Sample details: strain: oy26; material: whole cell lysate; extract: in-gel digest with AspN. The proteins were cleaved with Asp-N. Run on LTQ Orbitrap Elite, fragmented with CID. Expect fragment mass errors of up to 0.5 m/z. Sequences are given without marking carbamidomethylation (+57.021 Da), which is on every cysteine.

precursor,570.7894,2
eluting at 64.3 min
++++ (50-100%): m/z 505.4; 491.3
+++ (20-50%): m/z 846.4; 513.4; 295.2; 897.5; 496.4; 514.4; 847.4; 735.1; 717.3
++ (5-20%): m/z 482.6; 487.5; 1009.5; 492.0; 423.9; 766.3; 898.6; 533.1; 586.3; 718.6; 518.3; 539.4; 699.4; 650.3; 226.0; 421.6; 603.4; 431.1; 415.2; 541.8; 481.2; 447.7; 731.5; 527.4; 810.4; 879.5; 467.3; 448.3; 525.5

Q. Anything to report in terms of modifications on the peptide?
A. No.

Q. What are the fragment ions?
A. 226.0 b2-H2O, 295.2 y2, 423.9 b7^2+, 505.4 b8^2+, 513.4 y8^2+, 586.3 b5, 699.4 b6-H2O, 717.3 b6, 810.4 y6, 846.4 b7, 847.4 b7 13C, 879.5 y7-H2O, 897.5 y7, 898.6 y7 13C, 1009.5 b8

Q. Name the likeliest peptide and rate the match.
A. DKSRVMEYI
How sure: 0.99

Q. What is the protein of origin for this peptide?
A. Probable clathrin heavy chain (chc1, Q10161), residues 1032 to 1040.

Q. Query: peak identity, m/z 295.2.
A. m/z 295.2: y2, the last 2 residues (YI), charge 1+.

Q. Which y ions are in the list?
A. y2, y6, y7 and y8.

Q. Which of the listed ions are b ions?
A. b5, b6, b7 and b8.